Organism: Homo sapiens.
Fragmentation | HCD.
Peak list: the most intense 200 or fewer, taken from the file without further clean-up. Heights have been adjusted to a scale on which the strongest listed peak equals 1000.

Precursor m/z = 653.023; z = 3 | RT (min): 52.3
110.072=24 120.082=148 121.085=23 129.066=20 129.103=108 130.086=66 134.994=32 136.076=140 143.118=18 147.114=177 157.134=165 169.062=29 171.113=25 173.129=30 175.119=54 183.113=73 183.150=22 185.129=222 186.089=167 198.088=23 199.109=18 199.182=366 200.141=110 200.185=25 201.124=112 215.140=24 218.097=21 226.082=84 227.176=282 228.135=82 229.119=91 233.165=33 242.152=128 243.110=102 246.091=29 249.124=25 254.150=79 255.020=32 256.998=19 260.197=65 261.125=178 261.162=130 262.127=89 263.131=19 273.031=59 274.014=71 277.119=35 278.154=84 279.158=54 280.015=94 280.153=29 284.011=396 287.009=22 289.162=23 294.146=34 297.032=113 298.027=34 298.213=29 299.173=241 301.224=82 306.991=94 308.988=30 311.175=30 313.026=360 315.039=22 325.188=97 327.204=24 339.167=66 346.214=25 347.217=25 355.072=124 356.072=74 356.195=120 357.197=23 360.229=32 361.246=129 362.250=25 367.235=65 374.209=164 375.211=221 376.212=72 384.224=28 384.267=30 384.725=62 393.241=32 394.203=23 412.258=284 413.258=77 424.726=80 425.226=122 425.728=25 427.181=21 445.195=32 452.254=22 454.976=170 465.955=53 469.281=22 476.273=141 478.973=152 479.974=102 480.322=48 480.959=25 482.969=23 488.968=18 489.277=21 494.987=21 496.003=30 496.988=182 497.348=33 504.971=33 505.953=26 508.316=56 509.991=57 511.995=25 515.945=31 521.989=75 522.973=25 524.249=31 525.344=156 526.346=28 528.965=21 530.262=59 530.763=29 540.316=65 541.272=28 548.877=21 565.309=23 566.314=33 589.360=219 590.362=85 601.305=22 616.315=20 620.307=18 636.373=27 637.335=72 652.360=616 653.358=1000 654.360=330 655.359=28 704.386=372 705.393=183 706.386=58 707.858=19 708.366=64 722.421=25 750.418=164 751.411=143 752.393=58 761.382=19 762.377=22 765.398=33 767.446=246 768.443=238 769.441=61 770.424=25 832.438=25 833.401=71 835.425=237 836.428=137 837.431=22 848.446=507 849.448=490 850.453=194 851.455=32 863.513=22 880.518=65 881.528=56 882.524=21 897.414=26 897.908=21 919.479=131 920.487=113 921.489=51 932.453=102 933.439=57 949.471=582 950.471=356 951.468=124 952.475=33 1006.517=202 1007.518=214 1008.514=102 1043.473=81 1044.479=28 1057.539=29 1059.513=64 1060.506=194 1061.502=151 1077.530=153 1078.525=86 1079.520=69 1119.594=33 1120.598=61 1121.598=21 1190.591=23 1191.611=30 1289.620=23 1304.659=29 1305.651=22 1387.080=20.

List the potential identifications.
ILGQIQNLQNMDLDTIK 99%

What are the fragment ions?
129.103 y1-H2O, 130.086 y1-NH3, 147.114 y1, 199.182 a2, 200.185 a2 M+1, 227.176 b2, 260.197 y2, 299.173 LGQ internal, 356.195 IQN internal, 357.197 IQN internal M+1, 361.246 y3, 362.250 y3 M+1, 412.258 b4, 413.258 b4 M+1, 445.195 DLDT internal, 469.281 IQNL internal, 476.273 y4, 497.348 a5, 508.316 b5-NH3, 525.344 b5, 526.346 b5 M+1, 530.262 y9-H2O^2, 530.763 y9-H2O^2 M+1, 589.360 y5, 590.362 y5 M+1, 636.373 b6-NH3, 704.386 y6, 705.393 y6 M+1, 707.858 y12-H2O^2, 750.418 b7-NH3, 767.446 b7, 768.443 b7 M+1, 769.441 b7 M+2, 835.425 y7, 836.428 y7 M+1, 837.431 y7 M+2, 949.471 y8, 950.471 y8 M+1, 951.468 y8 M+2, 952.475 y8 M+3, 1059.513 y9-H2O, 1060.506 y9-NH3, 1061.502 y9-NH3 M+1, 1077.530 y9, 1078.525 y9 M+1, 1079.520 y9 M+2, 1304.659 y11, 1305.651 y11 M+1

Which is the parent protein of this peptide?
Complexin-4 (CPLX4, Q7Z7G2), residues 123 to 139.

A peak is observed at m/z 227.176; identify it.
The annotation at m/z 227.176 is b2, which stands for the first 2 residues (IL), charge 1+.